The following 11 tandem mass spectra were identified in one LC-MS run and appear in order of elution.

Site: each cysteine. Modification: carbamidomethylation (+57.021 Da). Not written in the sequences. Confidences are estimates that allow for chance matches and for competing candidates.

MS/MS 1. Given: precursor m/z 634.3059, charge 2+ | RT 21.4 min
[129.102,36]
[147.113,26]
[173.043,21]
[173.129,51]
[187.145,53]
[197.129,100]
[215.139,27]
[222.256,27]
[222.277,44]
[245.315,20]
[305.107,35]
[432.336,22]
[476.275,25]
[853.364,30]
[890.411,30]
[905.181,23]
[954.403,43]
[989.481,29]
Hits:
#1 ITVTDM[Oxidation]DSIEK, 0.99
Mods: oxidation on M6; Molecular formula: C52H90N12O22S
Fragment ions: 129.102 y1-H2O, 147.113 y1, 187.145 a2, 197.129 b2-H2O, 215.139 b2, 476.275 y4, 853.364 y7, 890.411 y8-CH4SO, 954.403 y8, 989.481 y9-CH4SO

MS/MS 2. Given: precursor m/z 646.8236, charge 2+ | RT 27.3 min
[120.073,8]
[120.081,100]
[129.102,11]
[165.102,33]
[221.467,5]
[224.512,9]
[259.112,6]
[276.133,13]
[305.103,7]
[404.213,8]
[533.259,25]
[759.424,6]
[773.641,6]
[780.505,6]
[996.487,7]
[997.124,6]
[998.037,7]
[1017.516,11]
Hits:
#1 FQEELIEQEK, 0.90
Mods: none; Molecular formula: C57H89N13O21
Fragment ions: 120.081 F immonium, 129.102 y1-H2O, 259.112 b2-NH3, 276.133 b2, 404.213 y3, 533.259 y4, 759.424 y6, 1017.516 y8

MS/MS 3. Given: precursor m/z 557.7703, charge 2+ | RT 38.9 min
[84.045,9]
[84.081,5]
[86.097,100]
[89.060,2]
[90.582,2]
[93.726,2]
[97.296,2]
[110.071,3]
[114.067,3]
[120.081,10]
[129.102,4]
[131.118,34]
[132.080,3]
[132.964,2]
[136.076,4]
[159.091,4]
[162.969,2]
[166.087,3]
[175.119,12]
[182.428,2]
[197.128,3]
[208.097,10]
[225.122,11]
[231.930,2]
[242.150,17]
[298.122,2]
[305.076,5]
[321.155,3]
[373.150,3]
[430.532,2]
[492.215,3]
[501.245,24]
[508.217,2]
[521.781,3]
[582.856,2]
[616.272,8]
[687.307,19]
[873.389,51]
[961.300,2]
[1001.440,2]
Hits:
#1 IQWADYYR, 0.99
Mods: none; Molecular formula: C53H71N13O14
Fragment ions: 84.045 Q-NH3 immonium, 86.097 L/I immonium, 136.076 Y immonium, 159.091 W immonium, 175.119 y1, 225.122 b2-NH3, 242.150 b2, 321.155 y2-NH3, 373.150 internal-WAD, 501.245 y3, 616.272 y4, 687.307 y5, 873.389 y6, 1001.440 y7

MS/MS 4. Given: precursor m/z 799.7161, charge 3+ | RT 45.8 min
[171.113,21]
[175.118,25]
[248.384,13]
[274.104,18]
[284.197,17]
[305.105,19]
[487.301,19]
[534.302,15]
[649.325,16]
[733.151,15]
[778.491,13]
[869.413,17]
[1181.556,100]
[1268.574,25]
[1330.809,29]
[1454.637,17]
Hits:
#1 GLIESGLGTDWSPNTGYDSSGKR, 0.90
Mods: none; Molecular formula: C102H157N29O38
Fragment ions: 171.113 b2, 175.118 y1, 274.104 internal-ESG, 284.197 b3, 534.302 y5, 649.325 y6, 869.413 y8, 1181.556 y11, 1268.574 y12

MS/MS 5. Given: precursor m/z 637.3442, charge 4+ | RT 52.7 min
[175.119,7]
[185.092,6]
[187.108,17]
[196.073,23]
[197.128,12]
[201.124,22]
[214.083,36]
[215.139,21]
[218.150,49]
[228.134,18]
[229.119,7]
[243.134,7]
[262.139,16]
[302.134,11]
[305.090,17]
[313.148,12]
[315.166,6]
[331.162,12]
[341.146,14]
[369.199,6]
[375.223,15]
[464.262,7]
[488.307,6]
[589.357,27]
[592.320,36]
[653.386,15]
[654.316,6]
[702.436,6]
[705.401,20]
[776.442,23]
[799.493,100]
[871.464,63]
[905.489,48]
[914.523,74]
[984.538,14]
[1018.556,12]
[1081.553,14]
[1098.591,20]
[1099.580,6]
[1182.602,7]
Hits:
#1 LNVHQIAELETSLNIPRPTSDAK, 0.99
Mods: none; Molecular formula: C110H184N32O37
Fragment ions: 201.124 y2-NH3, 215.139 internal-EL-CO, 218.150 y2, 228.134 b2, 243.134 internal-EL, 315.166 y3-H2O, 464.262 b4, 592.320 b5, 654.316 internal-PRPTSD, 705.401 b6, 776.442 b7, 871.464 y8, 905.489 b8, 984.538 y9, 1098.591 y10

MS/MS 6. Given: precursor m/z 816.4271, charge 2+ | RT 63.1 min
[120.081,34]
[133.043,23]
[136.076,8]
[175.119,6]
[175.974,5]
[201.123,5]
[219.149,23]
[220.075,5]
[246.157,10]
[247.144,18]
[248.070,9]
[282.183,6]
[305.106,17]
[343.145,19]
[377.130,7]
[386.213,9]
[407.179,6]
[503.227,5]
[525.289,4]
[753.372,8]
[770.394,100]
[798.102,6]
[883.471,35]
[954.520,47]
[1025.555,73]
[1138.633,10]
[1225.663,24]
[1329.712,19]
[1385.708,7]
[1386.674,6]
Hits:
#1 VFCSLAALPTWGPGR, 0.99
Mods: only the fixed ones; Molecular formula: C75H114N20O19S
Fragment ions: 120.081 F immonium, 133.043 C(cam) immonium, 175.119 y1, 201.123 internal-SL, 219.149 a2, 220.075 internal-CS-CO, 247.144 b2, 248.070 internal-CS, 282.183 internal-ALP, 386.213 y4, 407.179 b3, 753.372 y7-NH3, 770.394 y7, 883.471 y8, 954.520 y9, 1025.555 y10, 1138.633 y11, 1225.663 y12, 1385.708 y13

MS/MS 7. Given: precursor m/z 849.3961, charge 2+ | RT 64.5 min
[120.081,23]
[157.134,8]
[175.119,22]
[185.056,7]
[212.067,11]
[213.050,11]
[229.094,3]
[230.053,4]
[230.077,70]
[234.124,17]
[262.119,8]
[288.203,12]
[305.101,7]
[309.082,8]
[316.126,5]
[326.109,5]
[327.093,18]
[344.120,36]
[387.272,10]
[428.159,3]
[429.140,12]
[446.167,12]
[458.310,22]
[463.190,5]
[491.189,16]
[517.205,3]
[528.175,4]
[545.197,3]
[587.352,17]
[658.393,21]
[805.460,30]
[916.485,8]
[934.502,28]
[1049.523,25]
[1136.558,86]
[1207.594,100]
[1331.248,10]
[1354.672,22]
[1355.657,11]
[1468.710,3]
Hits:
#1 DNNFASDEFAEAVLR, 0.99
Mods: none; Molecular formula: C73H108N20O27
Fragment ions: 120.081 F immonium, 175.119 y1, 212.067 b2-H2O, 213.050 b2-NH3, 229.094 internal-NN, 230.077 b2, 234.124 internal-NF-CO, 262.119 internal-NF, 288.203 y2, 316.126 a3, 326.109 b3-H2O, 327.093 b3-NH3, 344.120 b3, 387.272 y3, 458.310 y4, 491.189 b4, 545.197 b5-NH3, 587.352 y5, 658.393 y6, 805.460 y7, 916.485 y8-H2O, 934.502 y8, 1049.523 y9, 1136.558 y10, 1207.594 y11, 1354.672 y12, 1468.710 y13

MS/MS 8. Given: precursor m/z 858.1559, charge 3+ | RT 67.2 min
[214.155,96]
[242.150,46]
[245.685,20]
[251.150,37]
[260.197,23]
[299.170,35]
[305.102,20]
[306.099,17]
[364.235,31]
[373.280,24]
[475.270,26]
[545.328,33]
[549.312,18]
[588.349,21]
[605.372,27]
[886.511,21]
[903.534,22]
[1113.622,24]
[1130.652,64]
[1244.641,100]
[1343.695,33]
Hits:
#1 QIIHLINAVGAVVNNDKDIGDLLK, 0.90
Mods: none; Molecular formula: C114H194N32O35
Fragment ions: 214.155 a2, 242.150 b2, 251.150 internal-IH, 260.197 y2, 299.170 internal-INA, 364.235 internal-IIH, 373.280 y3, 475.270 b4-NH3, 545.328 y5, 588.349 b5-NH3, 605.372 b5, 886.511 b8-NH3, 903.534 b8, 1113.622 b11-NH3, 1130.652 b11, 1244.641 y11, 1343.695 y12

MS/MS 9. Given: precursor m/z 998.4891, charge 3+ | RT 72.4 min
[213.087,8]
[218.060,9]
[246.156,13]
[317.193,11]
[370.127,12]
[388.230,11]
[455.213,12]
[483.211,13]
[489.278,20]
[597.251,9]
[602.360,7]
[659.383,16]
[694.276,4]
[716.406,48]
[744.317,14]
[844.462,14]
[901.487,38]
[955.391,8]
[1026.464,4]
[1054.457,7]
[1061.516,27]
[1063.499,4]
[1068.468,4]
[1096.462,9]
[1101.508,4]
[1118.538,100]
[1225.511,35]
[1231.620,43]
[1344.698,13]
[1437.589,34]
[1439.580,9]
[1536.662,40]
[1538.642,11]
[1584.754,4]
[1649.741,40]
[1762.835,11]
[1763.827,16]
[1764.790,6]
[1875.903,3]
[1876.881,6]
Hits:
#1 [Gln->pyro-Glu]-QEEINFTNHEPDVLILGCGQGGLTAAAR, 0.99
Mods: cyclisation to pyroglutamate on the N-terminus; Molecular formula: C128H201N37O44S
Fragment ions: 213.087 a2, 218.060 internal-GC, 246.156 y2, 317.193 y3, 370.127 b3, 388.230 y4, 455.213 a4, 483.211 b4, 489.278 y5, 597.251 b5, 602.360 y6, 659.383 y7, 716.406 y8, 744.317 b6, 844.462 y9, 901.487 y10, 1061.516 y11, 1068.468 a9, 1096.462 b9, 1101.508 y12-NH3, 1118.538 y12, 1225.511 b10, 1231.620 y13, 1344.698 y14, 1437.589 b12, 1536.662 b13, 1649.741 b14, 1762.835 b15, 1763.827 b15 13C, 1875.903 b16

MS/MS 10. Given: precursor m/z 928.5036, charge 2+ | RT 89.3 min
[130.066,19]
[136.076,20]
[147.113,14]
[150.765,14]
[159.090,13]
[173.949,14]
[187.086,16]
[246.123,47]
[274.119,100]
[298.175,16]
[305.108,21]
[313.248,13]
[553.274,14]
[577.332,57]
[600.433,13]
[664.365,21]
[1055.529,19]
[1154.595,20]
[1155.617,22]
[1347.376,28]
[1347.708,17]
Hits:
#1 SWLTTIVDYLSPLGYK, 0.90
Mods: none; Molecular formula: C89H134N18O25
Fragment ions: 136.076 Y immonium, 147.113 y1, 159.090 W immonium, 246.123 a2, 274.119 b2, 298.175 internal-LSP, 577.332 y5, 664.365 y6, 1055.529 y9, 1154.595 y10

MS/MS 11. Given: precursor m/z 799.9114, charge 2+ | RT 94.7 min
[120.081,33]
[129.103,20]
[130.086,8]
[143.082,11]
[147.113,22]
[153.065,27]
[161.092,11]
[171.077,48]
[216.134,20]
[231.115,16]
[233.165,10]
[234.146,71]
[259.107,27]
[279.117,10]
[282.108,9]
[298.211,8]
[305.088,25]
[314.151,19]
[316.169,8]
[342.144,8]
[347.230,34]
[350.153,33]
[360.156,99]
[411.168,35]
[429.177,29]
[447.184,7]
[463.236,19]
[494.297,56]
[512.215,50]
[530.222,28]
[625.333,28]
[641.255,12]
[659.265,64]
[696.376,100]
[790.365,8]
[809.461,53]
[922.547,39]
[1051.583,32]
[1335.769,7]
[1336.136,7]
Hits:
#1 [Gln->pyro-Glu]-QFTSTELIAMFLSK, 0.99
Mods: cyclisation to pyroglutamate on the N-terminus; Molecular formula: C74H115N15O22S
Fragment ions: 120.081 F immonium, 129.103 y1-H2O, 130.086 y1-NH3, 147.113 y1, 216.134 y2-H2O, 231.115 a2, 234.146 y2, 259.107 b2, 279.117 internal-MF, 298.211 internal-LIA, 316.169 internal-IAM, 342.144 b3-H2O, 347.230 y3, 350.153 internal-AMF, 360.156 b3, 429.177 b4-H2O, 447.184 b4, 463.236 internal-IAMF, 494.297 y4, 530.222 b5-H2O, 625.333 y5, 659.265 b6-H2O, 696.376 y6, 790.365 b7, 809.461 y7, 922.547 y8, 1051.583 y9

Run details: Sample source (organism): Sordaria macrospora. Sample conditions: genotype: wild type; medium: SWG medium. Digestion enzyme: trypsin. Instrument: Q Exactive HF, HCD.